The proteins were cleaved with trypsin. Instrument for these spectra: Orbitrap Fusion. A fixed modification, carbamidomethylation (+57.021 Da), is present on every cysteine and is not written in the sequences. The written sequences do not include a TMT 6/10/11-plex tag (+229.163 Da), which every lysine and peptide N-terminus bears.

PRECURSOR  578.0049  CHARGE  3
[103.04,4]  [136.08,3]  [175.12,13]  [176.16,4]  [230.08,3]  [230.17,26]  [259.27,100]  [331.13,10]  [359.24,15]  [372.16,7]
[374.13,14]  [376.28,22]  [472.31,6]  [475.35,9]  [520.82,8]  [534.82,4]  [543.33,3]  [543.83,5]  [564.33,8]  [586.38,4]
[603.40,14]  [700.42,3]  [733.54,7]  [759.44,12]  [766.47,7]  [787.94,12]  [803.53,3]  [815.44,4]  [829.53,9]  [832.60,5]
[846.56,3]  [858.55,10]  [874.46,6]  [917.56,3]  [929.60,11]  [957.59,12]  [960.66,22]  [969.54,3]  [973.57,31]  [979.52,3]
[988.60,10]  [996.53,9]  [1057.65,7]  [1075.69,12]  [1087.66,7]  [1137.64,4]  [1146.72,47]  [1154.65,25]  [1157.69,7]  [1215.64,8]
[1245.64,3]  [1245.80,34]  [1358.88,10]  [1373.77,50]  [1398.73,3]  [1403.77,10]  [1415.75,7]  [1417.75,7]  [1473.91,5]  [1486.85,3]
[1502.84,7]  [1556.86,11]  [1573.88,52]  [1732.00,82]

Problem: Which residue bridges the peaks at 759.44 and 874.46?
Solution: The residue mass of aspartate (D) is 115.03, which matches the gap of 115.02.

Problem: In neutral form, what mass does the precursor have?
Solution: In daltons, 1730.993, from (m/z − 1.00728) × 3.

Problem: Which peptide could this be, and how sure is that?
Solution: VGKDDIATDIAR 99%

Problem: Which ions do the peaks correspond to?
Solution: 175.12 -> y1, 359.24 -> y3, 759.44 -> y7, 874.46 -> y8, 1403.77 -> y11, 858.55 -> b4, 973.57 -> b5, 543.83 -> b6 2+, 1157.69 -> b7, 1373.77 -> b9, 1486.85 -> b10, 1732.00 -> parent, 230.17 -> whole tag